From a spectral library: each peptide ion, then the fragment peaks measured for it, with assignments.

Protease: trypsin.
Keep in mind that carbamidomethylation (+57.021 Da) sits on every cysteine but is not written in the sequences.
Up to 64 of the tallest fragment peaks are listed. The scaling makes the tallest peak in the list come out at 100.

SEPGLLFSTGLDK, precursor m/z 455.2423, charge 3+
101.071 3
102.055 4 imm(E)
103.054 2
110.071 13
116.071 2
120.081 100 imm(F)
126.055 10
129.102 16 y1-H2O
130.086 12 y1-NH3
136.075 9
141.102 4
143.118 2
144.066 2
147.113 14 y1
154.050 8
155.081 24 internal-PG
161.093 3
163.453 2
169.098 2
171.076 4
173.129 2
175.118 3
177.055 2
186.124 3
189.087 21 a2
201.123 2
207.113 3
217.082 12 b2
236.533 2
240.170 4
262.140 11 y2
267.117 10
268.167 19 internal-PGL
268.254 3
294.181 2
324.131 3
353.255 4
425.273 2
432.248 4 y4
533.295 3 y5
577.950 3
583.318 3
620.323 13 y6
640.278 3
767.389 3 y7
768.396 8
825.882 3
1042.459 3
1058.566 3
1185.683 2
Chance of being right: 0.99

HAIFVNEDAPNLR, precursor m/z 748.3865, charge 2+
108.489 4
110.071 91 imm(H)
120.081 7 imm(F)
126.721 5
130.269 5
136.076 7
136.086 6
175.118 6 y1
181.108 29 a2
198.089 5
209.103 100 b2
227.872 5
304.177 46 b3-H2O
322.189 37 b3
322.220 6
568.324 7 b5
570.337 47 y5
609.029 5
906.288 6
928.446 19 y8
1027.516 7 y9
1174.567 28 y10
1217.663 7
1287.658 25 y11
1358.679 8
Chance of being right: 0.99